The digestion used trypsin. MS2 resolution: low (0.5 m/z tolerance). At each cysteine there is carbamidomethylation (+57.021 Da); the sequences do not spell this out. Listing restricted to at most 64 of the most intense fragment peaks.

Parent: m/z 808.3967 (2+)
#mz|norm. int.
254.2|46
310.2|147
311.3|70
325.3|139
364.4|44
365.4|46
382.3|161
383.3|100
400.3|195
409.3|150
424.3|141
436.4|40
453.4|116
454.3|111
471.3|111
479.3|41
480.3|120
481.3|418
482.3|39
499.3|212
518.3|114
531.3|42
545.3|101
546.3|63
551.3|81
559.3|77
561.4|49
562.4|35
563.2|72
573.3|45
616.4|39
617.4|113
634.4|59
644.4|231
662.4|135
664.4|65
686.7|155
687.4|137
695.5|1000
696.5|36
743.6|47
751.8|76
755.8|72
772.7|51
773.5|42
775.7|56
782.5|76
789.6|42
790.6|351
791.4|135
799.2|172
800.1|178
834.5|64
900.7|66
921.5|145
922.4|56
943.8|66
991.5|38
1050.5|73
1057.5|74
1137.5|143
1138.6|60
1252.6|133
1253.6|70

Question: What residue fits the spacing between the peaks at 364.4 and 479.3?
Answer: A gap of 114.9 fits aspartate (D), residue mass 115.0.

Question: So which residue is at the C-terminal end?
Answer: R (arginine).

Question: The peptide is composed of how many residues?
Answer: The peptide is 13 residues long.

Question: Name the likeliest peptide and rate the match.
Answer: LIHDSESFQQQQR, 0.99

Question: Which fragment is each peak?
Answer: [(364.4, "b3"), (479.3, "b4"), (559.3, "y4"), (687.4, "y5"), (695.5, "y11²⁺"), (782.5, "b7"), (834.5, "y6"), (921.5, "y7"), (922.4, "y7 isotope"), (1050.5, "y8"), (1057.5, "b9"), (1137.5, "y9"), (1138.6, "y9 isotope"), (1252.6, "y10"), (1253.6, "y10 isotope")]

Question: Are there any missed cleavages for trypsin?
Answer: Zero.

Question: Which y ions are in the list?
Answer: y4, y5, y6, y7, y8, y9, y10 and y11.